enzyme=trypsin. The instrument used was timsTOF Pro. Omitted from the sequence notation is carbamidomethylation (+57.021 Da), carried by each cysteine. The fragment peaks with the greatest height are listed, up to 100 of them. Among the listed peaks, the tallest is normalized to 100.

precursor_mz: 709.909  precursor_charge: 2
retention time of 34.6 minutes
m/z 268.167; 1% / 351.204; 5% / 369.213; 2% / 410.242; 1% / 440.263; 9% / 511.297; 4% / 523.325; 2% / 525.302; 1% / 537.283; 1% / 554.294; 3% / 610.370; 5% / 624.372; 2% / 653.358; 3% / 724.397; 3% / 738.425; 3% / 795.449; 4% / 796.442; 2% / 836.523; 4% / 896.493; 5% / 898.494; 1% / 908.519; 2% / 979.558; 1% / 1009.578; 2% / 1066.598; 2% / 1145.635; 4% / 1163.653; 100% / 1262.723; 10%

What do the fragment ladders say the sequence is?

The precursor's neutral mass is 1417.803 Da, given m/z 709.909 and charge 2+.

Series: y; read from: C-terminus; start: water plus a proton (19.018):
y(n) 440.263: +421.245 = a stretch of undetermined residues
y(n) 511.297: +71.034 = A
y(n) 610.370: +99.073 = V
y(n) 738.425: +128.055 = Q
y(n) 795.449: +57.024 = G
y(n) 896.493: +101.044 = T
y(n) 1009.578: +113.085 = L/I
y(n) 1066.598: +57.020 = G
y(n) 1163.653: +97.055 = P
y(n) 1262.723: +99.070 = V
Interval from the last y ion to the full peptide (MH+): 156.09 = possibly R, or G + V (order not shown)

b series, reading in from the N-terminus, initial value a proton (1.007):
b(n) 410.242: +409.235 = a stretch of undetermined residues
b(n) 523.325: +113.083 = L/I
b(n) 624.372: +101.047 = T
b(n) 908.519: +284.147 = possibly F + H, or Q + R (order not shown)
b(n) 979.558: +71.039 = A
The whole peptide (MH+ - H2O) lies 421.24 above the last b ion, matching a stretch of undetermined residues

That gives (156.09 Da)VPGLTGQVA(421.245 Da); these steps do not settle the rest. Leu and Ile weigh the same, so both are written L.

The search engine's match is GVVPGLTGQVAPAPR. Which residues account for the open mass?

- GV: calculated 156.090, observed 156.09
- PAPR: calculated 421.244, observed 421.245
Calculated mass 1417.804 Da; observed 1417.803 Da.

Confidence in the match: 99%
Marked peaks: 268.167 -> int PGL; 369.213 -> int PGLT; 410.242 -> b5; 440.263 -> y4; 511.297 -> y5; 523.325 -> b6; 554.294 -> int PGLTGQ; 610.370 -> y6; 624.372 -> b7; 738.425 -> y7; 795.449 -> y8; 896.493 -> y9; 908.519 -> b10; 979.558 -> b11; 1009.578 -> y10; 1066.598 -> y11; 1145.635 -> y12-H2O; 1163.653 -> y12; 1262.723 -> y13